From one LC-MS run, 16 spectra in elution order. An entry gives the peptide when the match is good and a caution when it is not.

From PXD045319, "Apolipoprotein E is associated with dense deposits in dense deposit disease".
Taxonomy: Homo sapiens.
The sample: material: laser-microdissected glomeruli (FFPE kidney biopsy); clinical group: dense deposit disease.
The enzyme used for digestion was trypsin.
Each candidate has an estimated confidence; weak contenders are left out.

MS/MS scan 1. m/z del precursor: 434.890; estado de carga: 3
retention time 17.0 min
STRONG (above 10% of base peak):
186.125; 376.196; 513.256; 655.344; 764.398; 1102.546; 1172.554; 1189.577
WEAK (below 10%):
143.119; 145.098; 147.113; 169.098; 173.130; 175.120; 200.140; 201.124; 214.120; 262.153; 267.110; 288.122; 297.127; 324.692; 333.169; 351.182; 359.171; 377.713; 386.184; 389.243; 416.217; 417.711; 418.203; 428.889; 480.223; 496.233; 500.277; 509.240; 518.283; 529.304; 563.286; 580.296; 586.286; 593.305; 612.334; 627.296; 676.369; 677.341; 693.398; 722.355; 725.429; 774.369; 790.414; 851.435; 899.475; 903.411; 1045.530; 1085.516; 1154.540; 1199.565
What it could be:
1. LSGK[+14.0157]EFNHNSR, probability 90%
Theoretical neutral mass: 1301.6476 Da
Bonds covered: 10 of 10
Protein match: Complement factor H-related protein 5 (CFHR5, Q9BXR6)
Protein positions: 344-354
Fragment ions:
175.120	y1
262.153	y2
376.196	y3
513.256	y4
627.296	y5
774.369	y6
903.411	y7
1045.530	y8
1102.546	y9
1189.577	y10
201.124	b2
529.304	b5
676.369	b6
790.414	b7
359.171	y3-NH3
496.233	y4-NH3
1085.516	y9-NH3
1172.554	y10-NH3
586.286	y10-H2O^2
173.130	a2
428.889	parent-H2O^3
200.140	int GK[+14.0157]
416.217	int SGK[+14.0157]E

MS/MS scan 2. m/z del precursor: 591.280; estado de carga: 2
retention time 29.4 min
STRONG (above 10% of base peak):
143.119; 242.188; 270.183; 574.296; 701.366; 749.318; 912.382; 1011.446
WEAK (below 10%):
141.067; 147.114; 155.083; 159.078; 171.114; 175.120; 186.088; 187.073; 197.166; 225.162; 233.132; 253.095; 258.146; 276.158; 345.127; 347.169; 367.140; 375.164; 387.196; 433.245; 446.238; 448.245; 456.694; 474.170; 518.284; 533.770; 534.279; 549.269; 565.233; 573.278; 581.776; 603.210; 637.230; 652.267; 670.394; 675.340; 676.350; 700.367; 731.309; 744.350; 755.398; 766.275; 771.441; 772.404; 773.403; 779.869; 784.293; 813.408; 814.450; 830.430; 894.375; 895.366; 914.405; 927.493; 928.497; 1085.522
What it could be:
1. [+57.0215]-LVYPSC[+57.0215]EEK, probability 85%
Theoretical neutral mass: 1180.5434 Da
Bonds covered: 7 of 8
Protein match: Complement factor H-related protein 2 (CFHR2, P36980)
Protein positions: 262-270
Fragment ions:
147.114	y1
276.158	y2
565.233	y4
652.267	y5
749.318	y6
375.164	y6^2
912.382	y7
456.694	y7^2
1011.446	y8
171.114	b1
270.183	b2
433.245	b3
258.146	y2-H2O
387.196	y3-H2O
731.309	y6-H2O
894.375	y7-H2O
895.366	y7-NH3
143.119	a1
242.188	a2
345.127	int PSC[+57.0215]
474.170	int PSC[+57.0215]E
603.210	int PSC[+57.0215]EE

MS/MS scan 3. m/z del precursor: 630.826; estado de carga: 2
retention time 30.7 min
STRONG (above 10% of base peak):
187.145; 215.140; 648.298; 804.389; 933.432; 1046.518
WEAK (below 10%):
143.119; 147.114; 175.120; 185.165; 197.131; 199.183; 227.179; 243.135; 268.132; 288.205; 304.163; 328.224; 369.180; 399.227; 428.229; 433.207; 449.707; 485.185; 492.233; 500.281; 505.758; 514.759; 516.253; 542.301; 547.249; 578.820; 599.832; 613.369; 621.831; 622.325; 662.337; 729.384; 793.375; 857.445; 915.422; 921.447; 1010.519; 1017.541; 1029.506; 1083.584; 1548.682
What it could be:
1. TLIEK[+27.9949]TNEER, probability 90%
Theoretical neutral mass: 1259.6357 Da
Bonds covered: 8 of 9
Protein match: Clusterin (CLU, P10909)
Protein positions: 58-67
Fragment ions:
175.120	y1
304.163	y2
433.207	y3
547.249	y4
648.298	y5
804.389	y6
933.432	y7
1046.518	y8
215.140	b2
328.224	b3
915.422	y7-H2O
514.759	y8-H2O^2
197.131	b2-H2O
187.145	a2
199.183	int LI-CO
227.179	int LI
243.135	int IE
399.227	int IEK[+27.9949]

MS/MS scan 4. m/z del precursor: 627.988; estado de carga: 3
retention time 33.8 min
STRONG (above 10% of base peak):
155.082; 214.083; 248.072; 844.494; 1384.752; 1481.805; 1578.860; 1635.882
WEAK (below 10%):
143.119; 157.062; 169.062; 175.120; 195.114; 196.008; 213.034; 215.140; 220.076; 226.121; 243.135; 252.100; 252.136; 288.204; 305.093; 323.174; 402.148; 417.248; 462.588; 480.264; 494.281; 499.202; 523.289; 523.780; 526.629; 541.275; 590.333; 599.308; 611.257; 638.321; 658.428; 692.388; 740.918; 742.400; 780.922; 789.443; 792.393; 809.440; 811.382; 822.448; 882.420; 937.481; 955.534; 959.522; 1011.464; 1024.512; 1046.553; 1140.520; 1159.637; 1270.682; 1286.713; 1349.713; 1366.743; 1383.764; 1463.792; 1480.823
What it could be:
1. SC[+57.0215]GPPPQLSNGEVK[+14.0157]EIR, probability 85%
Theoretical neutral mass: 1880.9414 Da
Bonds covered: 11 of 16
Protein match: Complement factor H-related protein 5 (CFHR5, Q9BXR6)
Protein positions: 207-223
Fragment ions:
175.120	y1
288.204	y2
417.248	y3
658.428	y5
844.494	y7
523.289	y9^2
1286.713	y11
1383.764	y12
692.388	y12^2
1480.823	y13
740.918	y13^2
789.443	y14^2
526.629	y14^3
248.072	b2
305.093	b3
402.148	b4
499.202	b5
1366.743	y12-NH3
1463.792	y13-NH3
780.922	y14-NH3^2
809.440	y15-NH3^2
220.076	a2
252.136	int GPP
323.174	int PPQ

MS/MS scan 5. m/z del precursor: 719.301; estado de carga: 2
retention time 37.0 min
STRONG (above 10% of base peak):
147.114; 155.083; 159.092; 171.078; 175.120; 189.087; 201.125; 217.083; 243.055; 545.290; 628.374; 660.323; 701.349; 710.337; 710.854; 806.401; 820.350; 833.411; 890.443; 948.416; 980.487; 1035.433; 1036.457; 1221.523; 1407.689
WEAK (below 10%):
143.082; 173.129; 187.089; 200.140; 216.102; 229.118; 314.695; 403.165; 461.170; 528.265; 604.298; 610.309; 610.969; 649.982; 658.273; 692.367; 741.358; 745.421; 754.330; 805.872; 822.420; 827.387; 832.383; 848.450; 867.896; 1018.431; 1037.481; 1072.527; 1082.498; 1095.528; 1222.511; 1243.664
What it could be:
1. SEWSQC[+57.0215]DPC[+57.0215]LR, probability 99%
Theoretical neutral mass: 1436.5813 Da
Bonds covered: 7 of 10
Protein match: Complement component C9 (C9, P02748)
Protein positions: 49-59
Termini: one end was not made by the enzyme
Fragment ions:
175.120	y1
545.290	y4
660.323	y5
820.350	y6
948.416	y7
1035.433	y8
1221.523	y9
217.083	b2
403.165	b3
528.265	y4-NH3
189.087	a2
216.102	int SQ
159.092	imm. W

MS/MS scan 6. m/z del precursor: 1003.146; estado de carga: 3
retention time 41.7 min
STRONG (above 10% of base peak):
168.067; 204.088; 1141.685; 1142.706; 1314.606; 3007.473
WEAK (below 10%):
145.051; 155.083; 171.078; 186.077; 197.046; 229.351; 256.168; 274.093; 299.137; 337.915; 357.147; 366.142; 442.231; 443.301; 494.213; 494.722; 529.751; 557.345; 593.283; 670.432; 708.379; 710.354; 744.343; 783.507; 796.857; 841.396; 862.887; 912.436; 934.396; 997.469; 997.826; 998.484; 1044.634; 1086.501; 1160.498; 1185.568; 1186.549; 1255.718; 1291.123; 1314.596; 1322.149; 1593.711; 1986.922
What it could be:
1. KEEYGHNEVVEYDC[+57.0215]NPNFIINGPK[+14.0157]K, probability 80%
2. KEEYGHNEVVEYDC[+57.0215]NPNFIINGPKK[+14.0157], probability 5%
These differ only in where the modification sits.
Protein match: Complement factor H-related protein 5 (CFHR5, Q9BXR6)
Protein positions: 224-248
Fragment ions (first sequence):
443.301	y4
557.345	y5
670.432	y6
783.507	y7
1044.634	y9
1141.685	y10
1255.718	y11
708.379	y12^2
744.343	b6
494.213	b8^2
1086.501	b9
1185.568	b10
593.283	b10^2
1314.596	b11
796.857	b13^2
1160.498	b19-H2O^2
997.469	parent-NH3^3
442.231	int NEVV

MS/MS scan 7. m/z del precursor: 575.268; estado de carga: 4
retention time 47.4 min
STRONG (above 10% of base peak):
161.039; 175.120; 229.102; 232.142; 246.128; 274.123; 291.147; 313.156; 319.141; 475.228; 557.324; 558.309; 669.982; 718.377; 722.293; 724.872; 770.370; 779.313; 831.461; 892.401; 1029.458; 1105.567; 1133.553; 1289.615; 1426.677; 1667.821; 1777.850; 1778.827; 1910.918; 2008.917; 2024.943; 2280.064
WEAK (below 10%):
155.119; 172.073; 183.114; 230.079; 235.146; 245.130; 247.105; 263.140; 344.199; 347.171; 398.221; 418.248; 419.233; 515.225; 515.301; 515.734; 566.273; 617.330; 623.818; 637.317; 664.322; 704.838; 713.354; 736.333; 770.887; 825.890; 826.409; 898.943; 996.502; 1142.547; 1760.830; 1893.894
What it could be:
1. C[+57.0215]LNN[+0.9840]QQLHFLHIGSC[+57.0215]QDGR, probability 30%
2. C[+57.0215]LN[+0.9840]NQQLHFLHIGSC[+57.0215]QDGR, probability 30%
3. C[+57.0215]LNNQ[+0.9840]QLHFLHIGSC[+57.0215]QDGR, probability 25%
4. C[+57.0215]LNNQQ[+0.9840]LHFLHIGSC[+57.0215]QDGR, probability 15%
These differ only in where the modification sits.
Protein match: Complement component C6 (C6, P13671)
Protein positions: 823-841
Fragment ions (first sequence):
175.120	y1
232.142	y2
347.171	y3
475.228	y4
722.293	y6
779.313	y7
892.401	y8
1029.458	y9
515.225	y9^2
1142.547	y10
1289.615	y11
1426.677	y12
1667.821	y14
1910.918	y16
2024.943	y17
713.354	y18^3
274.123	b2
704.838	y12-H2O^2
825.890	y14-NH3^2
1777.850	y15-H2O
1778.827	y15-NH3
1893.894	y16-NH3
246.128	a2
230.079	int NN[+0.9840]
398.221	int LHF

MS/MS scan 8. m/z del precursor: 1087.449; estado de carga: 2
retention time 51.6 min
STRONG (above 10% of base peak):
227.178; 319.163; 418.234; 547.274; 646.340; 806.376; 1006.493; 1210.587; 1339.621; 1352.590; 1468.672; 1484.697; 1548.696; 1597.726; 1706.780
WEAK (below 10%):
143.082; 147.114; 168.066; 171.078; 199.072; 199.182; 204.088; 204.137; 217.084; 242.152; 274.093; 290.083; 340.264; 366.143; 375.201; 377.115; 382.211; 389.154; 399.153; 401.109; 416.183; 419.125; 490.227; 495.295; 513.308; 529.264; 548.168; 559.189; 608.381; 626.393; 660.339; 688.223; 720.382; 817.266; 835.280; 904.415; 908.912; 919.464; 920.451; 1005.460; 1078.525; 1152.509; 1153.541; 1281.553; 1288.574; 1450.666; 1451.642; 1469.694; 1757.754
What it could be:
1. EASEC[+57.0215]EEEGFSIC[+57.0215]VEVN[+0.9840]GK, probability 98%
Theoretical neutral mass: 2172.8827 Da
Bonds covered: 15 of 18
Protein match: Complement component C7 (C7, P10643)
Protein positions: 793-811
Fragment ions:
147.114	y1
204.137	y2
319.163	y3
418.234	y4
547.274	y5
646.340	y6
806.376	y7
919.464	y8
1006.493	y9
1153.541	y10
1210.587	y11
1339.621	y12
1468.672	y13
1597.726	y14
1757.754	y15
835.280	b7
529.264	y5-H2O
1450.666	y13-H2O
1451.642	y13-NH3
399.153	b4-H2O
559.189	b5-H2O
688.223	b6-H2O
817.266	b7-H2O
199.072	int SE-H2O
217.084	int SE
290.083	int EC[+57.0215]
377.115	int SEC[+57.0215]
389.154	int C[+57.0215]VE
419.125	int EC[+57.0215]E
548.168	int EC[+57.0215]EE

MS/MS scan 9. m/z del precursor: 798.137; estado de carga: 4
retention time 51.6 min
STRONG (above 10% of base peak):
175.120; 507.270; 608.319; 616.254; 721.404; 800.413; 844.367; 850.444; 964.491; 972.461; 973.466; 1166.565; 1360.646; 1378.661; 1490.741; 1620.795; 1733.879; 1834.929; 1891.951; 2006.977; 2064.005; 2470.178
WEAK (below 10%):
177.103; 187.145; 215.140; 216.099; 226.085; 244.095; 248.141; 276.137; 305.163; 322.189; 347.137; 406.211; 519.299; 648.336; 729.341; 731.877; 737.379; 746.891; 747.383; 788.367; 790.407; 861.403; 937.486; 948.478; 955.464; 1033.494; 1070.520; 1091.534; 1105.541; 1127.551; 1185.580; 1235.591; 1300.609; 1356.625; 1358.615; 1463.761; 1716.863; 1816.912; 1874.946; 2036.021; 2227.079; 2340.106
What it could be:
1. RPSC[+57.0215]DIDKPPPNIELTGN[+0.9840]GYNELTGQFR, probability 65%
2. RPSC[+57.0215]DIDKPPPN[+0.9840]IELTGNGYNELTGQFR, probability 30%
These differ only in where the modification sits.
Protein match: Complement component C7 (C7, P10643)
Protein positions: 125-152
Fragment ions (first sequence):
175.120	y1
322.189	y2
507.270	y4
608.319	y5
721.404	y6
850.444	y7
964.491	y8
1127.551	y9
1356.625	y12
616.254	b5
729.341	b6
844.367	b7
972.461	b8
1166.565	b10
1490.741	b13
2340.106	b21
305.163	y2-NH3
955.464	y17-NH3^2
1360.646	b12-NH3
1816.912	b16-NH3
187.145	int LT-CO
215.140	int LT
216.099	int NE-CO
226.085	int NE-H2O
244.095	int NE
248.141	int QF-CO
276.137	int QF
406.211	int PPPN
519.299	int PPPNI
648.336	int PPPNIE

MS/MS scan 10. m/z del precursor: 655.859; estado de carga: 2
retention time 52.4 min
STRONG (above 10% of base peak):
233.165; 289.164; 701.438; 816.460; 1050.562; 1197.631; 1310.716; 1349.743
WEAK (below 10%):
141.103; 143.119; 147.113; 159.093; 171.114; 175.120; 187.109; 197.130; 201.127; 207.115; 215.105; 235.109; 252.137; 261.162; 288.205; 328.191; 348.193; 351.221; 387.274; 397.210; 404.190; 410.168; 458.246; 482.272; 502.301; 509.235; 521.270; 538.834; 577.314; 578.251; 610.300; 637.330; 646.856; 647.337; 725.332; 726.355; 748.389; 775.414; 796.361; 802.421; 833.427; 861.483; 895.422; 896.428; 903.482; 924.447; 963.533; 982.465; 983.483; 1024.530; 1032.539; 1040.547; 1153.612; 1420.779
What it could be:
1. IFSFDGK[+14.0157]DVLR, probability 85%
Theoretical neutral mass: 1309.7030 Da
Bonds covered: 9 of 10
Protein match: Collagen alpha-1(XVIII) chain (COL18A1, P39060)
Protein positions: 1671-1681
Fragment ions:
175.120	y1
288.205	y2
387.274	y3
502.301	y4
701.438	y6
351.221	y6^2
816.460	y7
963.533	y8
482.272	y8^2
1050.562	y9
1197.631	y10
261.162	b2
348.193	b3
610.300	b5
924.447	b8
1032.539	y9-H2O
233.165	a2
646.856	parent-H2O^2
647.337	parent-NH3^2
1310.716	parent
187.109	int DV-CO
207.115	int FS-CO
215.105	int DV
235.109	int FS
328.191	int DVL

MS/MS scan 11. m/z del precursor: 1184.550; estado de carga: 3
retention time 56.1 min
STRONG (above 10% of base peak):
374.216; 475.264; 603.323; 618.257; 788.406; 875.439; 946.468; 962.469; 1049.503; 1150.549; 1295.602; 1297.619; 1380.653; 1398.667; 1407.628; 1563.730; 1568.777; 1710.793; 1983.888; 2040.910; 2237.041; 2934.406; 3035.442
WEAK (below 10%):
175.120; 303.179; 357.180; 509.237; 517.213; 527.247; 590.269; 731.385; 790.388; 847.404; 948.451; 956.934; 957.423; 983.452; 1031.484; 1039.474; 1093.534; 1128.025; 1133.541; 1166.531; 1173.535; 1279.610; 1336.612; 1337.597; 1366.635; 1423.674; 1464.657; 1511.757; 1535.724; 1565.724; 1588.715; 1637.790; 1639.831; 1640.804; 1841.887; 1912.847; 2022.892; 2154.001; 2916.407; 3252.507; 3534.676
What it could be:
1. ADIGC[+57.0215]TPGSGK[+14.0157]DYAGVFSDAGLTFTSSSGQQTAQR, probability 70%
2. ADIGC[+57.0215]TPGSGKD[+14.0157]YAGVFSDAGLTFTSSSGQQTAQR, probability 10%
These differ only in where the modification sits.
Protein match: Complement C3 (C3, P01024)
Protein positions: 623-657
Fragment ions (first sequence):
175.120	y1
303.179	y2
374.216	y3
475.264	y4
603.323	y5
731.385	y6
788.406	y7
875.439	y8
962.469	y9
1049.503	y10
1150.549	y11
1297.619	y12
1398.667	y13
1511.757	y14
1568.777	y15
1639.831	y16
1841.887	y18
2934.406	y29
3035.442	y30
3252.507	y32
357.180	b4
517.213	b5
618.257	b6
1173.535	b12
1407.628	b14
1464.657	b15
1563.730	b16
1710.793	b17
1912.847	b19
956.934	b19^2
1983.888	b20
2040.910	b21
2154.001	b22
1128.025	b23^2
1295.602	b26^2
1031.484	y10-H2O
1279.610	y12-H2O
1380.653	y13-H2O
2916.407	y29-H2O
983.452	b20-H2O^2
2022.892	b21-H2O
2237.041	b23-H2O
1535.724	a16

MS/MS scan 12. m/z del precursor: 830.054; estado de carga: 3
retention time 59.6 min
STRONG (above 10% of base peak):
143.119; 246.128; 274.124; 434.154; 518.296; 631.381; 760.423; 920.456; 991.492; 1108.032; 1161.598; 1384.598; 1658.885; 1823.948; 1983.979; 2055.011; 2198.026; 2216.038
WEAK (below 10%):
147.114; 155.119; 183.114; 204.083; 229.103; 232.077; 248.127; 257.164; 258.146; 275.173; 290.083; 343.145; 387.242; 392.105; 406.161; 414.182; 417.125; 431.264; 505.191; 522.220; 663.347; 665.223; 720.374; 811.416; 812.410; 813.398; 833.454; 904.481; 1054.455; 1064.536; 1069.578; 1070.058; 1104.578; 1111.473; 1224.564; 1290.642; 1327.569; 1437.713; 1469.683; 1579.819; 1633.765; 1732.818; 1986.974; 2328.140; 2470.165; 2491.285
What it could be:
1. C[+57.0215]LC[+57.0215]AC[+57.0215]PFK[+42.0106]FEGIAC[+57.0215]EISKQK, probability 20%
2. C[+57.0215]LC[+57.0215]AC[+57.0215]PFKFEGIAC[+57.0215]EISK[+42.0106]QK, probability 5%
These differ only in where the modification sits.
Fragment ions (first sequence):
147.114	y1
275.173	y2
1579.819	y13
1823.948	y15
1983.979	y16
2055.011	y17
1108.032	y18^2
2328.140	y19
274.124	b2
434.154	b3
505.191	b4
665.223	b5
257.164	y2-H2O
258.146	y2-NH3
2198.026	y18-NH3
246.128	a2
406.161	a3
204.083	int C[+57.0215]A-CO
232.077	int C[+57.0215]A
290.083	int C[+57.0215]E
392.105	int C[+57.0215]AC[+57.0215]
143.119	imm. K(ac)

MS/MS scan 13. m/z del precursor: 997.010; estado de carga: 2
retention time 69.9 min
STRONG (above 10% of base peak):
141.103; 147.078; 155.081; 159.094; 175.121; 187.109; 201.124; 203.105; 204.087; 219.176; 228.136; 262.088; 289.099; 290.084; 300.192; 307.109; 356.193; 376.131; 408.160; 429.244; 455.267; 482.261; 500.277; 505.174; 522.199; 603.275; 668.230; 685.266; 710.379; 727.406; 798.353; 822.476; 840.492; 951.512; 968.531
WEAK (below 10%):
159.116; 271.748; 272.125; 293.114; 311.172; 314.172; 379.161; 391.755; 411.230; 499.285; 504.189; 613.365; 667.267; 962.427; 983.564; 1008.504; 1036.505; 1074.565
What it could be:
1. SVLQ[+0.9840]AINLQVQIYNTC[+57.0215]Q, probability 98%
Theoretical neutral mass: 1991.9986 Da
Bonds covered: 13 of 16
Protein match: Laminin subunit beta-2 (LAMB2, P55268)
Protein positions: 1782-1798
Fragment ions:
147.078	y1
307.109	y2
408.160	y3
522.199	y4
685.266	y5
798.353	y6
187.109	b2
300.192	b3
429.244	b4
500.277	b5
613.365	b6
727.406	b7
840.492	b8
289.099	y2-H2O
290.084	y2-NH3
504.189	y4-H2O
505.174	y4-NH3
667.267	y5-H2O
668.230	y5-NH3
411.230	b4-H2O
482.261	b5-H2O
710.379	b7-NH3
822.476	b8-H2O
951.512	b9-NH3
159.116	a2
228.136	int IN
262.088	int TC[+57.0215]
314.172	int LQ[+0.9840]A
356.193	int NLQ
376.131	int NTC[+57.0215]
455.267	int NLQV

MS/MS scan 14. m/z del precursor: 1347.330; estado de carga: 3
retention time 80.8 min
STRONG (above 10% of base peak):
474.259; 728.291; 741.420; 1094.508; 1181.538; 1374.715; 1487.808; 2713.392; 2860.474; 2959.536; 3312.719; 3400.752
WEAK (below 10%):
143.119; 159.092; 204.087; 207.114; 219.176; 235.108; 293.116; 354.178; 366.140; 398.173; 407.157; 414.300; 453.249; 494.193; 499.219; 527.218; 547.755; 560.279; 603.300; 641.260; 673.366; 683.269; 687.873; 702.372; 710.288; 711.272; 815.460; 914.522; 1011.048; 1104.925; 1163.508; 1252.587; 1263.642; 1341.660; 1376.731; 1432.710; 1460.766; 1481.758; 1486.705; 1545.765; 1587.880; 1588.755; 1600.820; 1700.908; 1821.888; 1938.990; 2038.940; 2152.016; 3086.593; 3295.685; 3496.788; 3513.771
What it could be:
1. AYYENSPQQVFSTEFEVK[+14.0157]EYVLPSFEVIVEPTEK, probability 30%
2. AYYENSPQQVFSTEFEVKE[+14.0157]YVLPSFEVIVEPTEK, probability 5%
These differ only in where the modification sits.
Fragment ions (first sequence):
474.259	y4
603.300	y5
702.372	y6
815.460	y7
914.522	y8
1374.715	y12
687.873	y12^2
1487.808	y13
1011.048	y17^2
2713.392	y23
2860.474	y24
2959.536	y25
3312.719	y28
3513.771	y30
235.108	b2
398.173	b3
527.218	b4
641.260	b5
728.291	b6
3295.685	y28-NH3
3496.788	y30-NH3
710.288	b6-H2O
711.272	b6-NH3
1163.508	b10-NH3
207.114	a2
499.219	a4
1341.660	parent-NH3^3
293.116	int YE
354.178	int PQQ
407.157	int YEN
453.249	int PQQV
494.193	int YENS

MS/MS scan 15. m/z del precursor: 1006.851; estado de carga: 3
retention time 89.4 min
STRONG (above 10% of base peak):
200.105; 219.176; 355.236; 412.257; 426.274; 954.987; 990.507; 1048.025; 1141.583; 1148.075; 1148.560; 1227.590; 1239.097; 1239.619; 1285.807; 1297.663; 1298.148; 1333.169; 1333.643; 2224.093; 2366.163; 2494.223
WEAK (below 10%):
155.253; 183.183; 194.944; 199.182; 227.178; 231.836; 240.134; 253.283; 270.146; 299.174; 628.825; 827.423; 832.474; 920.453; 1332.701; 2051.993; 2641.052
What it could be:
1. ILQAVQAAEDAAGQALQQADH[+57.0215]TWATVVR, probability 35%
Fragment ions:
832.474	y7
1141.583	y9
954.987	y17^2
990.507	y18^2
1048.025	y19^2
2224.093	y20
1148.075	y21^2
2366.163	y22
2494.223	y23
227.178	b2
355.236	b3
426.274	b4
1239.097	y23-NH3^2
199.182	a2
200.105	int QA
299.174	int QAV
412.257	int LQAV

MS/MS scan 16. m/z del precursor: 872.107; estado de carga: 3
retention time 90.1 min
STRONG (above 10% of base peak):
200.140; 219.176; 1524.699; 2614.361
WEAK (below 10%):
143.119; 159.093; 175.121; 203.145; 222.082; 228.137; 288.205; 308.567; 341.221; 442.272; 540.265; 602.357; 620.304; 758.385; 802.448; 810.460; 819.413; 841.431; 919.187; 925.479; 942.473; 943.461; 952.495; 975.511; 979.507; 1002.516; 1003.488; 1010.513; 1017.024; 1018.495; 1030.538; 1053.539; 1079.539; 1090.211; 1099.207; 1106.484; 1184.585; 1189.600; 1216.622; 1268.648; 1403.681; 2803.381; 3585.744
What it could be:
1. K[+14.0157]GIC[+57.0215]VADPFEVTVMQDFFIDLR, probability 40%
Fragment ions:
175.121	y1
288.205	y2
810.460	y6
925.479	y7
1053.539	y8
1184.585	y9
200.140	b2
758.385	b7
1002.516	b9